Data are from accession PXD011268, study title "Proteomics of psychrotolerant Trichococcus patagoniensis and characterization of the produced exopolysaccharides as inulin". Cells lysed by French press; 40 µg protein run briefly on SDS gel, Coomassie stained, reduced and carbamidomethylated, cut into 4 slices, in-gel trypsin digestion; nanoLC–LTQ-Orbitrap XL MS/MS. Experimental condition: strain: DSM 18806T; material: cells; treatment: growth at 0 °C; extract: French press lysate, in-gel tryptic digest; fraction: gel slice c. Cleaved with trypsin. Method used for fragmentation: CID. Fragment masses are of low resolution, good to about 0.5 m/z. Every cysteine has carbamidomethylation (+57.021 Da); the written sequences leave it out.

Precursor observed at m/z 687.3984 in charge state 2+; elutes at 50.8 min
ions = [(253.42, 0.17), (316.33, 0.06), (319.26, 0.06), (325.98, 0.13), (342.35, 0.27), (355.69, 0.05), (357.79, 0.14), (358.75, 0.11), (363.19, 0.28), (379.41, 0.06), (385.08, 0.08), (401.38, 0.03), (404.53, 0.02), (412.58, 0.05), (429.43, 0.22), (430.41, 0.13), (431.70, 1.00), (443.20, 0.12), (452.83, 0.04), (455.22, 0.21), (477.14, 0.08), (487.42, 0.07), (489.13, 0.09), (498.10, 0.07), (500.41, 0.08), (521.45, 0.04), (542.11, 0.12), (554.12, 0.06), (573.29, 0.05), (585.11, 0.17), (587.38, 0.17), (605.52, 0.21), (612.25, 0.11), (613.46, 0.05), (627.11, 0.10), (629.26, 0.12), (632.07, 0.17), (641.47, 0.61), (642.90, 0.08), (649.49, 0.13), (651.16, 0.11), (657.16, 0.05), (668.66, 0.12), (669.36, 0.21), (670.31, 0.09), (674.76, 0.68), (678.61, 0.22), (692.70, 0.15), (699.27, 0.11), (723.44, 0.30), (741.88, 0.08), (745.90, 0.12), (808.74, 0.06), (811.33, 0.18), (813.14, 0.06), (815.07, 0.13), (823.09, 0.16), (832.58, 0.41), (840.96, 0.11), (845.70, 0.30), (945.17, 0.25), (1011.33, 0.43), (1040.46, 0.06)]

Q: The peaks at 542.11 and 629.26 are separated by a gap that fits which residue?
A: The match is serine (S): gap 87.15, residue mass 87.03.

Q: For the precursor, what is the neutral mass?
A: A neutral mass of 1372.782 Da follows from (m/z − 1.00728) × 2.

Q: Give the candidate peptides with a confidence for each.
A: VTDLLSLVGLSEK
Confidence: very strong, 98%
Other candidates: none

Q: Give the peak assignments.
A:
  363.19 y3
  542.11 b5
  587.38 y11 2+
  629.26 b6
  632.07 y6
  678.61 p-H2O 2+
  832.58 y8
  1011.33 b10
  1040.46 y10-H2O

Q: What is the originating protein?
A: D-methionine transport system ATP-binding protein (C8U37_11721, A0A2T5IF30), residues 122 to 134.

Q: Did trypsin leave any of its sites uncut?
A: No.

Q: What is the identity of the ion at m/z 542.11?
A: The annotation at m/z 542.11 is b5, which stands for the first 5 residues (VTDLL), charge 1+.

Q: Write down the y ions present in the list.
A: y3, y6, y8 and y11.